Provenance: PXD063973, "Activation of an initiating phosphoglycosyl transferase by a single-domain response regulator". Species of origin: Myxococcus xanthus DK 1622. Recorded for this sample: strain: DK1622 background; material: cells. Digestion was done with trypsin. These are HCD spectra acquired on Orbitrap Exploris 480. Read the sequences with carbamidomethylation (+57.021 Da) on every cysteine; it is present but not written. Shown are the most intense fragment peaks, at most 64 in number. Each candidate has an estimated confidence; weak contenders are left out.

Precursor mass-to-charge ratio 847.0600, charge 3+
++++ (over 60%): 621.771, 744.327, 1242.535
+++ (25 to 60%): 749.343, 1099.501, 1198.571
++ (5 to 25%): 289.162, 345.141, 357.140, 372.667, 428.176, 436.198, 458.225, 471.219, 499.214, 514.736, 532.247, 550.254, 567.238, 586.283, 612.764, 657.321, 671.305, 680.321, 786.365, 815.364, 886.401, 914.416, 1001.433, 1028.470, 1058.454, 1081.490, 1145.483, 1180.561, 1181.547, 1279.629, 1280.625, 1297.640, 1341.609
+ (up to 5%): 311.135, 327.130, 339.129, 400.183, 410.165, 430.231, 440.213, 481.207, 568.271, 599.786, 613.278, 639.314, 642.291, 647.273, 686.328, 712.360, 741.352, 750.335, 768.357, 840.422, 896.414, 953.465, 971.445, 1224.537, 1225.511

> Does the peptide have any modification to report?
No, none.

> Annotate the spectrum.
mz,ion
289.162,y3
327.130,b4-H2O
345.141,b4
357.140,PSGD internal
372.667,y8(2+)
400.183,AAEQ internal
428.176,PSGDA internal
430.231,a5
440.213,b5-H2O
458.225,b5
499.214,PSGDAA internal
532.247,y6
568.271,b7-H2O
586.283,b7
612.764,y14-H2O(2+)
621.771,y14(2+)
639.314,b8-H2O
647.273,y7
657.321,b8
671.305,y15(2+)
744.327,y8
768.357,b9-H2O
786.365,b9
815.364,y9
886.401,y10
896.414,b10-H2O
914.416,b10
971.445,b11
1001.433,y11
1028.470,b12
1058.454,y12
1081.490,b13-H2O
1099.501,b13
1145.483,y13
1180.561,b14-H2O
1181.547,b14-NH3
1198.571,b14
1225.511,y14-NH3
1242.535,y14
1279.629,b15-H2O
1280.625,b15-H2O iso1
1297.640,b15
1341.609,y15

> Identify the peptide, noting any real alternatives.
AGTDIGAAEQGGAVVPSGDAAPDGADGGR (confidence 99%)

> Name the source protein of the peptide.
TPR domain protein (MXAN_1948, Q1DAY7), residues 422 to 450.

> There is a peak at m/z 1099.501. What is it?
m/z 1099.501 is assigned as b13, that is, the first 13 residues (AGTDIGAAEQGGA), charge 1+.

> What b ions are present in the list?
b4, b5, b7, b8, b9, b10, b11, b12, b13, b14 and b15.

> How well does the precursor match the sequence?
Compared with the calculated m/z (847.0600), the error amounts to 0.0 ppm.